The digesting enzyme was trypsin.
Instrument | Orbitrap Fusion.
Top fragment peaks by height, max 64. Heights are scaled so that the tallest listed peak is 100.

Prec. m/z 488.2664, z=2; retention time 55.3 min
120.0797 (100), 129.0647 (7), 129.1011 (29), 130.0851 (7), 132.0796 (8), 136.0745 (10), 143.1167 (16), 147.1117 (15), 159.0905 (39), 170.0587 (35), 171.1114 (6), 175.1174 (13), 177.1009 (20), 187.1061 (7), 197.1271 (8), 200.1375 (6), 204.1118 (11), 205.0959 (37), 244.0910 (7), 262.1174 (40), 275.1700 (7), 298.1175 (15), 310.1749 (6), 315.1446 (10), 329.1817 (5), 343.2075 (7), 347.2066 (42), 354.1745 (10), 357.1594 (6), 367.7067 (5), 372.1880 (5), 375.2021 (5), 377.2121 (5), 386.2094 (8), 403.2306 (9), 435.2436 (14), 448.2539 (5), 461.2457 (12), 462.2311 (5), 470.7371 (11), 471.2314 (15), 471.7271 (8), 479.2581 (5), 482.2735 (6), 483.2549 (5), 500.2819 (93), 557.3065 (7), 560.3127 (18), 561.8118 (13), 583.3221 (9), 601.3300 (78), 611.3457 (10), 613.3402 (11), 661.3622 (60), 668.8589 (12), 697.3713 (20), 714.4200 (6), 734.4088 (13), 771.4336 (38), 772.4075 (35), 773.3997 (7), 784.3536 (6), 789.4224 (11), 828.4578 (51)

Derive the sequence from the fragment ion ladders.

Precursor neutral mass is 974.518 Da (m/z 488.2664, charge state 2+).

From a start of water plus a proton (19.018), the y ions read from the C-terminal end:
y1 147.1117: +128.0939 = K
y2 275.1700: +128.0583 = Q
y? 403.2306: +128.0606 = possibly Q, or A + G
y? 500.2819: +97.0513 = P
y? 601.3300: +101.0481 = T
y? 714.4200: +113.0900 = L/I
y? 771.4336: +57.0136 = G
y? 828.4578: +57.0242 = G
What remains between the final y ion and the whole peptide (MH+)? 147.07 = F

b ladder (N-terminus first), start = proton (1.007):
b2 205.0959: +204.0886 = possibly F + G
b3 262.1174: +57.0215 = G
b4 375.2021: +113.0847 = L/I

The steps fix FGGLTP[gap 128.0606]QK, where a mass stands for residues that they leave open. Leu and Ile weigh the same, so both are written L.

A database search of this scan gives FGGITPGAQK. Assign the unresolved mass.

- GA: calculated 128.059, observed 128.0606
Peptide mass: 974.519 Da (calculated).

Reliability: 0.99
Annotation:
120.0797	imm F
129.0647	internal GA
129.1011	y1-H2O
130.0851	y1-NH3
143.1167	internal GI-CO
147.1117	y1
171.1114	internal GI
177.1009	a2
205.0959	b2
262.1174	b3
275.1700	y2
329.1817	y3-NH3
347.2066	a4
354.1745	internal PGAQ
375.2021	b4
377.2121	y8-H2O^2
386.2094	y4-NH3
403.2306	y4
479.2581	parent-H2O^2
483.2549	y5-NH3
500.2819	y5
583.3221	y6-H2O
601.3300	y6
714.4200	y7
771.4336	y8
828.4578	y9